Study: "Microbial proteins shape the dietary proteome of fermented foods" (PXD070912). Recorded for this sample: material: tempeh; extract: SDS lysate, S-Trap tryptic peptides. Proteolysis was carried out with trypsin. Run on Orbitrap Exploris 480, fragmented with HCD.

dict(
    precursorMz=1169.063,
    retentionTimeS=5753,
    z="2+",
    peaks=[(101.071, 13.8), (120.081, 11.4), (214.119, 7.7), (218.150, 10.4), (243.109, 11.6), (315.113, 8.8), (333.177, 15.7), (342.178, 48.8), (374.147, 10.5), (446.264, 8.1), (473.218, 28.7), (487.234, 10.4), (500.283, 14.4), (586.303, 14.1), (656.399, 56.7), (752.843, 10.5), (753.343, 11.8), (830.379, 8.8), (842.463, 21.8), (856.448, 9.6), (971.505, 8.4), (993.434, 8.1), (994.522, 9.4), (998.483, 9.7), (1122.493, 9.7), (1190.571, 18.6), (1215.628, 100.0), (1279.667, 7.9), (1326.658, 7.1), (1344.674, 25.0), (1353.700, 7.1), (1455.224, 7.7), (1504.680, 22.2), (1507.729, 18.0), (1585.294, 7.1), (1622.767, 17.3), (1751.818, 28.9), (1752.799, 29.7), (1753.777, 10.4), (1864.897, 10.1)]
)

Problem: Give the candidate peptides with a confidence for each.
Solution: VNQMIEDYEPFEGEPLLDAK - 0.90

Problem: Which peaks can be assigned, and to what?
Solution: 101.071 Q immonium | 120.081 F immonium | 214.119 b2 | 218.150 y2 | 243.109 internal-NQ | 333.177 y3 | 342.178 b3 | 374.147 internal-NQM | 446.264 y4 | 473.218 b4 | 487.234 internal-NQMI | 586.303 b5 | 656.399 y6 | 830.379 b7 | 842.463 y8 | 971.505 y9 | 993.434 b8 | 1122.493 b9 | 1215.628 y11 | 1326.658 y12-H2O | 1344.674 y12 | 1507.729 y13 | 1622.767 y14 | 1751.818 y15 | 1864.897 y16

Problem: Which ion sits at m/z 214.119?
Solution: The m/z 214.119 peak is b2, meaning the first 2 residues (VN), charge 1+.

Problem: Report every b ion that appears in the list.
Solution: b2, b3, b4, b5, b7, b8 and b9.

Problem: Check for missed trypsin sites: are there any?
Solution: The peptide contains none.

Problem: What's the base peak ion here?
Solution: m/z 1215.628: y11, the last 11 residues (PFEGEPLLDAK), charge 1+.